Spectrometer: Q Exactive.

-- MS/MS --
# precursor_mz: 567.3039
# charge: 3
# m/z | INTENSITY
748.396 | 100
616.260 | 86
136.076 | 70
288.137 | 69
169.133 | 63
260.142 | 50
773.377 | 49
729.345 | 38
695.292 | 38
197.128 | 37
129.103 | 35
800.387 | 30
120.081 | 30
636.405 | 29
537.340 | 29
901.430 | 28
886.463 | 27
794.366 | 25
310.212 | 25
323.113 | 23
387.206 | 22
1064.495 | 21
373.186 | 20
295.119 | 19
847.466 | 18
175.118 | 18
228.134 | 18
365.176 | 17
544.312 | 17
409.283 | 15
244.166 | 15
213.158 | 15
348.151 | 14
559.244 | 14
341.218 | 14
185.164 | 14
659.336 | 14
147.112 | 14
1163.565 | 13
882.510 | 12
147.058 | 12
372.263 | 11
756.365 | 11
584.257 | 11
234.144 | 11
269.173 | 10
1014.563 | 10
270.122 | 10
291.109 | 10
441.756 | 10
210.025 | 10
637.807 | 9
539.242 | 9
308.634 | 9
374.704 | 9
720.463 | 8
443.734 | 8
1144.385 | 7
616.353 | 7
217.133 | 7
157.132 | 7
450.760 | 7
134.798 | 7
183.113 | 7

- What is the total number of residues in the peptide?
  It has 15 residues.

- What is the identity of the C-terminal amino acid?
  Arginine, written R.

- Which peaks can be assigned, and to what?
  - y1, 175.12
- y4, 559.24
- y5, 616.26
- y5++, 308.63
- y6, 729.35
- y6++, 365.18
- y7, 800.39
- y8, 901.43
- y9, 1064.50
- y10, 1163.57
- b2, 197.13
- b3, 310.21
- b4, 409.28
- b5, 537.34
- b6, 636.41
- y11-NH3++, 637.81
- b8-H2O, 882.51
- a2, 169.13
- int(LVQ), 341.22
- imm(Y), 136.08

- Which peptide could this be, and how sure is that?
  PVLVQVYTALGSC[+57.0215]HR
Certainty: high, 99%

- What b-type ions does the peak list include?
  b2, b3, b4, b5 and b6.